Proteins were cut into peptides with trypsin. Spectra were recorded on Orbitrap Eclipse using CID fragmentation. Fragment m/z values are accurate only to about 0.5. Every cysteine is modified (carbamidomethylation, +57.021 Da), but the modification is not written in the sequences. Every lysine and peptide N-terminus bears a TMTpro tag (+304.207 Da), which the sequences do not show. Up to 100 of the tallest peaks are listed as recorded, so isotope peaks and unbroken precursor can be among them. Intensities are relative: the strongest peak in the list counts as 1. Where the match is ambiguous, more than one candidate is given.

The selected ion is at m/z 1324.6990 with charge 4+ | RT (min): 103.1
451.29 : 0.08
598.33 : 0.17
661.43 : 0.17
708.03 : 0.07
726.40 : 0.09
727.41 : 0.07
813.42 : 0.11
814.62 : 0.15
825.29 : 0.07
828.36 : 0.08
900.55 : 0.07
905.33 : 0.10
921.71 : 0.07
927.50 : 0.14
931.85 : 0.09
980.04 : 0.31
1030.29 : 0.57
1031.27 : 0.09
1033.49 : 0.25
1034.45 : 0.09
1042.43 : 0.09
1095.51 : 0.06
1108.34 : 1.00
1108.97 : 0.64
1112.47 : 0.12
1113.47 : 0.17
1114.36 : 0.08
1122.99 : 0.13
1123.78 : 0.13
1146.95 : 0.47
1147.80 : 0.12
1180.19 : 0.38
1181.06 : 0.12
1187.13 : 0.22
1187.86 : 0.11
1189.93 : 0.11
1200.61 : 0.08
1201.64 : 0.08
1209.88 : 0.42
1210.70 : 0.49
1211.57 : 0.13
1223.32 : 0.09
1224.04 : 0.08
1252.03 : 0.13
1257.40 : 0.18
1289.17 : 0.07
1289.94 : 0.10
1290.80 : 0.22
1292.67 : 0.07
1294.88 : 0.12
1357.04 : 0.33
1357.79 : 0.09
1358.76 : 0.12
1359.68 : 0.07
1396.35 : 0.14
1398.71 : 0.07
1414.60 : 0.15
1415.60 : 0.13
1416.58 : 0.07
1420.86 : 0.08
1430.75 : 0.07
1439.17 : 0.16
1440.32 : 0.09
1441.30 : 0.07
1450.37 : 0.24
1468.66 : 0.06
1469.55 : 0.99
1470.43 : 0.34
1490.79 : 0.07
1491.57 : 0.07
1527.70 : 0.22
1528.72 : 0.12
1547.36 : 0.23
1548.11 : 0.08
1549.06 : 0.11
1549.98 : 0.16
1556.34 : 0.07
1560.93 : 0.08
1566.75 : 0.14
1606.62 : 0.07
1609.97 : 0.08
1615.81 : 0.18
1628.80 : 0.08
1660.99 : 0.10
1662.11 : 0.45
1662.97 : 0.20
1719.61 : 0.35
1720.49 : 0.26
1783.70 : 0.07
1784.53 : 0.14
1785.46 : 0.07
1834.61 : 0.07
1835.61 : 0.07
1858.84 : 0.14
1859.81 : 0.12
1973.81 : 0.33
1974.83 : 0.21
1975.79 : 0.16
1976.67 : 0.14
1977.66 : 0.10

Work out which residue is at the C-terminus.
Lysine, i.e. K.

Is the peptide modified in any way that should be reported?
No.

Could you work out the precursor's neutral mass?
5294.767 Da, from (m/z − 1.00728) × 4.

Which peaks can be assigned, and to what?
451.29 is y1 | 661.43 is y3 | 708.03 is b10 2+ | 825.29 is y10 2+ | 828.36 is b4 | 927.50 is b5 | 980.04 is y22 3+ | 1030.29 is y14 2+ | 1033.49 is y23 3+ | 1042.43 is b6 | 1095.51 is b7-H2O | 1108.34 is y25 3+ | 1113.47 is b7 | 1114.36 is b7 M+1 | 1146.95 is y26 3+ | 1180.19 is b18 2+ | 1189.93 is y27 3+ or y5-NH3 | 1200.61 is b8 | 1252.03 is y18 2+ | 1257.40 is y29 3+ | 1292.67 is b20 2+ | 1294.88 is y30 3+ | 1357.04 is y20 2+ | 1414.60 is b10 | 1415.60 is b10 M+1 | 1420.86 is y21 2+ | 1469.55 is y22 2+ | 1490.79 is b24 2+ | 1527.70 is b11 | 1528.72 is b11 M+1 | 1606.62 is y38 3+ | 1628.80 is b12 | 1662.11 is y25 2+ | 1719.61 is y26 2+ | 1834.61 is y28 2+ | 1858.84 is b14 | 1859.81 is b14 M+1 | 1973.81 is b15 | 1974.83 is b15 M+1

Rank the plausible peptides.
SSWYVDASDVLTTEDPQCPQPLEGAWPVTLGDAQALKPLK
Confidence: 0.99

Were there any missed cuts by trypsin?
No missed sites.

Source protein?
Inverted formin-2 (INF2, Q27J81), residues 1076 to 1115.

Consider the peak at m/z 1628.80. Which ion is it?
The ion b12 gives the peak at m/z 1628.80; it corresponds to the first 12 residues (SSWYVDASDVLT), charge 1+.